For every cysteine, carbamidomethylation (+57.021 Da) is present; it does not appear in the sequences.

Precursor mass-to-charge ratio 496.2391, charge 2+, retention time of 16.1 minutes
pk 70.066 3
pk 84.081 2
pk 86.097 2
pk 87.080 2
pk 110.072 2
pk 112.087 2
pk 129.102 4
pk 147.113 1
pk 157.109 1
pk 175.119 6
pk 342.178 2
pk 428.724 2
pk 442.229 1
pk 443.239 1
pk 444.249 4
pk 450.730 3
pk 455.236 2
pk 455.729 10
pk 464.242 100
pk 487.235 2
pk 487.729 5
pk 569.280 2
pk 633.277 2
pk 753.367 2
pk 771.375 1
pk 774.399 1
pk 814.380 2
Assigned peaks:
ion	m/z
y1	175.119
b5	633.277
y1-H2O	157.109
y3-NH3	342.178
y4-H2O	455.236
y7-CH4SO	771.375
b5-CH4SO	569.280
b7-CH4SO	753.367
precursor-CH4SO^2	464.242
precursor-H2O^2	487.235
precursor-NH3^2	487.729
imm. P	70.066
imm. R-NH3	112.087
Matches:
  RM[Oxidation]NTNPSR, probability 0.90
Modified residues: oxidation on M2 | Molecular formula: C37H66N16O14S | Theoretical neutral mass: 990.4665 Da | Share of listed intensity explained: 78% | Bond coverage: 2 of 7 | Observed mass: 990.464 Da | Order not shown by the fragments: R1-N5, P6-S7

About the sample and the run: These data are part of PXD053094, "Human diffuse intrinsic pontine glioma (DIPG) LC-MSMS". The sample was sourced from Homo sapiens. The digest was prepared with trypsin. Note that the data were acquired on Q Exactive HF with HCD fragmentation.